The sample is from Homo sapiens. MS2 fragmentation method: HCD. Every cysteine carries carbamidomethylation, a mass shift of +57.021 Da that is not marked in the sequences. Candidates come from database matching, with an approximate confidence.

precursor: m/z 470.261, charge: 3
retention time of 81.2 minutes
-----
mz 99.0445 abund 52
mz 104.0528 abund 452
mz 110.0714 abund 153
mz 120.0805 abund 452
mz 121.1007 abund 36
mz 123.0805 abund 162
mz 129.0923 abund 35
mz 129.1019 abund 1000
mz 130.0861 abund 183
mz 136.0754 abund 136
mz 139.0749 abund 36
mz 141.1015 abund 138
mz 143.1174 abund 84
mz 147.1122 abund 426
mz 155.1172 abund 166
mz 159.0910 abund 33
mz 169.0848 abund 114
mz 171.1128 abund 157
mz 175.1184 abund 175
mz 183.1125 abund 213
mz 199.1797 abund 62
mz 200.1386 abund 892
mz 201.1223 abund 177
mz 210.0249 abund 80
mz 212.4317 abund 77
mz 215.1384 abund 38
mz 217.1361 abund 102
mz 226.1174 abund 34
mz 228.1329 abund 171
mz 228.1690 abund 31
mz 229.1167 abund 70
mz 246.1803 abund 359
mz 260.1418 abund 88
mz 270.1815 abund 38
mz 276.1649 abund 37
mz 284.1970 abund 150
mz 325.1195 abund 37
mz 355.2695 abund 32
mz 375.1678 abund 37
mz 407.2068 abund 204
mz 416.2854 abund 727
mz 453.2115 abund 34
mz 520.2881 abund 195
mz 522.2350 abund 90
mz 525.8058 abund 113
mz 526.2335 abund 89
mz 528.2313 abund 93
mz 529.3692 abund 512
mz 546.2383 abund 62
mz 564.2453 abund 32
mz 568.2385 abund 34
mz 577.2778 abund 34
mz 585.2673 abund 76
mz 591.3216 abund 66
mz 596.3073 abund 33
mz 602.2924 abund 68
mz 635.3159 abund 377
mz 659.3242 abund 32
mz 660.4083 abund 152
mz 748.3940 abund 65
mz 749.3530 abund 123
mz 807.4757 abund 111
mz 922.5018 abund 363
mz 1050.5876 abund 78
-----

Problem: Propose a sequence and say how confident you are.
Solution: NIMKDFMIGLVK
Estimated confidence: confident, 99%

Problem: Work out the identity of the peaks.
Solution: {"129.1019": "y1-H2O", "200.1386": "a2", "416.2854": "y4", "529.3692": "y5", "104.0528": "immonium M", "120.0805": "immonium F", "147.1122": "y1", "922.5018": "y8", "246.1803": "y2", "130.0861": "y1-NH3", "228.1329": "b2", "171.1128": "internal IG", "660.4083": "y6", "284.1970": "internal IGL", "525.8058": "y9^2+", "807.4757": "y7", "522.2350": "internal MKDF", "260.1418": "internal MK", "143.1174": "internal IG-CO", "1050.5876": "y9", "585.2673": "b5-NH3", "602.2924": "b5", "591.3216": "y10^2+", "270.1815": "internal GLV", "375.1678": "internal MKD", "228.1690": "y2-H2O"}